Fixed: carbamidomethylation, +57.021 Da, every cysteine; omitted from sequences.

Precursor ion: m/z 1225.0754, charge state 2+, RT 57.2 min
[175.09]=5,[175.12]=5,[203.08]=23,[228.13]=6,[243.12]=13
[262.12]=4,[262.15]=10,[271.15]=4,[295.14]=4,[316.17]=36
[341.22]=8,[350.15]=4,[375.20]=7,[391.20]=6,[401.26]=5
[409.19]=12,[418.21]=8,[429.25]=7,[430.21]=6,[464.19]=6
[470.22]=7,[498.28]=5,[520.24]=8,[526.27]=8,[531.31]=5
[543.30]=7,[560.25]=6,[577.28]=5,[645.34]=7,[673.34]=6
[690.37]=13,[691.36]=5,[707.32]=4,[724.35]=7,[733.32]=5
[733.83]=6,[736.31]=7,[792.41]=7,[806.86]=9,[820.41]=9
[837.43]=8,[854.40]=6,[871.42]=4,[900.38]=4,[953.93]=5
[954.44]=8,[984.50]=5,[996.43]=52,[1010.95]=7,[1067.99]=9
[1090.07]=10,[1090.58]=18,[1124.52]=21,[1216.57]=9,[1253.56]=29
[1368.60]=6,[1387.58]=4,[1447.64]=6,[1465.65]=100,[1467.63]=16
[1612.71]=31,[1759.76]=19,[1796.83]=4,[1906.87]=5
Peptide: MALLNFFFPDEKPYSEEESR [near certain]
PTMs: none; Formula: C112H161N25O35S; Monoisotopic mass: 2448.1308 Da; Share of listed intensity explained: 73%; Neutral mass: 2448.136 Da; Residues whose order the peaks leave open: M1-A2, P13-Y14, S15-E16
Annotated peaks: 175.12: y(1), 262.15: y(2), 391.20: y(3), 520.24: y(4), 736.31: y(6), 996.43: y(8), 1124.52: y(9), 1253.56: y(10), 1368.60: y(11), 1465.65: y(12), 733.32: y(12)^2, 1612.71: y(13), 806.86: y(13)^2, 1906.87: y(15), 953.93: y(15)^2, 1010.95: y(16)^2, 203.08: b(2), 316.17: b(3), 429.25: b(4), 543.30: b(5), 690.37: b(6), 837.43: b(7), 984.50: b(8), 1447.64: y(12)-H2O, 526.27: b(5)-NH3, 673.34: b(6)-NH3, 820.41: b(7)-NH3, 175.09: a(2), 401.26: a(4), 1216.57: prec-NH3^2, 228.13: int LN, 262.12: int NF, 295.14: int FF, 341.22: int LLN, 375.20: int LNF, 409.19: int NFF, 470.22: int PDEK, 733.83: y(12)^2 13C, 954.44: y(15)^2 13C

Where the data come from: The sample: run type: standard. MS2 fragmentation method: HCD. These are synthetic peptides, not a digest.